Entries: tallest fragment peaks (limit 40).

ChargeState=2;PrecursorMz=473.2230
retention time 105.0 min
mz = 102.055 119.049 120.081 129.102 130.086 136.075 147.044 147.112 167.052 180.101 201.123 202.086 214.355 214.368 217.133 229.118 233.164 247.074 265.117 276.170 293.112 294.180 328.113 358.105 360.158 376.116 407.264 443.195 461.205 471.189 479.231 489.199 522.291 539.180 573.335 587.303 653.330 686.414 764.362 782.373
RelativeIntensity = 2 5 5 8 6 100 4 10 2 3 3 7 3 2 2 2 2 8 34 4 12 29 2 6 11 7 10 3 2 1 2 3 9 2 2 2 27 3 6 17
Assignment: YEMDIFK (99%)
PTMs: none; Monoisotopic mass: 944.4314 Da; Precursor mass error: +0.1 ppm; Neutral mass: 944.431 Da; Residues whose order the peaks leave open: none
Assigned peaks:
147.112: y1
294.180: y2
407.264: y3
522.291: y4
653.330: y5
782.373: y6
293.112: b2
539.180: b4
129.102: y1-H2O
130.086: y1-NH3
276.170: y2-H2O
764.362: y6-H2O
265.117: a2
201.123: int DI-CO
229.118: int DI
247.074: int MD
358.105: int EMD-H2O
360.158: int MDI
376.116: int EMD
489.199: int EMDI
102.055: imm(E)
120.081: imm(F)
136.075: imm(Y)

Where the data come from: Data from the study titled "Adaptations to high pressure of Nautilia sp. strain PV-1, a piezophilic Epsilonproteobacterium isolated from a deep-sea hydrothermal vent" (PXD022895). Source organism: Nautilia sp. PV-1. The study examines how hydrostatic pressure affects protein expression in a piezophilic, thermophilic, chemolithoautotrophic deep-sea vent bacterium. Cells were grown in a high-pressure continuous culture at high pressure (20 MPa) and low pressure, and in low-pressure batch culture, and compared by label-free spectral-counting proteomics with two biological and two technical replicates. Conditions of this sample: strain: PV-1; material: cells; genome: NZ_CP026530. Proteins were proteolysed with trypsin. Instrument of acquisition: Q Exactive HF.